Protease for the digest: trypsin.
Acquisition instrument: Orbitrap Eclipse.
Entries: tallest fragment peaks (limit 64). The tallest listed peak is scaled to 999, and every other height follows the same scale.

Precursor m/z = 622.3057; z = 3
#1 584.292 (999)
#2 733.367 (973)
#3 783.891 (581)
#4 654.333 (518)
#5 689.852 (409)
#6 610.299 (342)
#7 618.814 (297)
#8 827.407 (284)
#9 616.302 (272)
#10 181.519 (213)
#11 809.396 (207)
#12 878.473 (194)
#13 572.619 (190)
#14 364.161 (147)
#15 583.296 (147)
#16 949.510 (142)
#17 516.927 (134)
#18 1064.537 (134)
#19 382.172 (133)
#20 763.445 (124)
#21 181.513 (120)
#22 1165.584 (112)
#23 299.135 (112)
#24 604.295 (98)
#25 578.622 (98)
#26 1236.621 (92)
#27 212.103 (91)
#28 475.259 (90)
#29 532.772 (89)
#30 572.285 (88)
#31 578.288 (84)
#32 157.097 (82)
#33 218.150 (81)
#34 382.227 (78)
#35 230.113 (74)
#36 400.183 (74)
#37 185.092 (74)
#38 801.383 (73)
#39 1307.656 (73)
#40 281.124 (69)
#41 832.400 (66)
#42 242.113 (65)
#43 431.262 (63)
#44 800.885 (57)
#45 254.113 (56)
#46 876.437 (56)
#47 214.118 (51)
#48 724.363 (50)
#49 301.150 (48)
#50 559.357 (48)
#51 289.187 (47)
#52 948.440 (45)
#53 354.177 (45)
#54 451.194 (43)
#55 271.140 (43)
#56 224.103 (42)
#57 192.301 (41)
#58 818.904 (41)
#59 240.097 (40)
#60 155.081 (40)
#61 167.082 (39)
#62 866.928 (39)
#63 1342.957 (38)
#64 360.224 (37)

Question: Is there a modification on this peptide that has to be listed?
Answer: Nope.

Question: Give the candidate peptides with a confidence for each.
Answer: GGPSTSAAATDADGFKAAAAK
Certainty: 0.99

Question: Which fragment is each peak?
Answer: y19^3 (584.292); y16^2 (733.367); y17^2 (783.891); y14^2 (654.333); y15^2 (689.852); y13-NH3^2 (610.299); y13^2 (618.814); y18^2 (827.407); precursor-H2O^3 (616.302); y9 (878.473); y12^2 (583.296); y10 (949.510); y11 (1064.537); b5-H2O (382.172); y8 (763.445); y12 (1165.584); b4 (299.135); y13 (1236.621); b3 (212.103); y10^2 (475.259); y11^2 (532.772); int PS-CO (157.097); y2 (218.150); y8^2 (382.227); int SAA (230.113); b5 (400.183); int PS (185.092); y14 (1307.656); b4-H2O (281.124); int GPS (242.113); y5 (431.262); int AAA (214.118); y16-H2O^2 (724.363); int SAAA (301.150); y6 (559.357); y3 (289.187); a4 (271.140); int GPS-H2O (224.103); int GP (155.081); int PS-H2O (167.082); y19-H2O^2 (866.928); y4 (360.224)